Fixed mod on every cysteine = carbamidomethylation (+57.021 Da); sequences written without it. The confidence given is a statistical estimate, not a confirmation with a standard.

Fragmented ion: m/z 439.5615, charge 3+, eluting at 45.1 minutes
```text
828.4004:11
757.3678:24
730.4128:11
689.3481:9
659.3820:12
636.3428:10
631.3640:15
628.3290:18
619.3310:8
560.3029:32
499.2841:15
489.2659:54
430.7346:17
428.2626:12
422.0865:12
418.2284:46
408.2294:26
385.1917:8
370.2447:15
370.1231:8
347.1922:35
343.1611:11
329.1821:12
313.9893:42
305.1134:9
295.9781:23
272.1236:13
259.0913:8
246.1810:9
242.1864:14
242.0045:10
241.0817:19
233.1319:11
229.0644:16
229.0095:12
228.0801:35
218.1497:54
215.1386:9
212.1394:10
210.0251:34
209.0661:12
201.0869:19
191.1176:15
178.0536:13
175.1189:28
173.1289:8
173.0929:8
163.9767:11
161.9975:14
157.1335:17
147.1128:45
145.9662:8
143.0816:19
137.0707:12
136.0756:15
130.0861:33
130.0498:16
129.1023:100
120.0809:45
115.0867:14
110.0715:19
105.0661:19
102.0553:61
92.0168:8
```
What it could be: {"KLQEEEAAAEAK": "99%"}
Modified residues: none
Calculated monoisotopic mass: 1315.6620 Da
Backbone bonds with an ion: 10 of 11
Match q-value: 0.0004
Order taken from the database: K1-L2
Matched peaks:
102.0553	imm E
129.1023	y1-H2O
130.0861	y1-NH3
147.1128	y1
218.1497	y2
242.1864	b2
272.1236	int. EAA
329.1821	y3-H2O
343.1611	int. EAAA
347.1922	y3
370.2447	b3
418.2284	y4
489.2659	y5
499.2841	b4
560.3029	y6
628.3290	b5
689.3481	y7
757.3678	b6
828.4004	b7

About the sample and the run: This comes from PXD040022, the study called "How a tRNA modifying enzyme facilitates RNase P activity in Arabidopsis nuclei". Derived from Nicotiana benthamiana. The sample: material: leaves; extract: immunoprecipitation. Digested with trypsin. Instrument used: Q Exactive.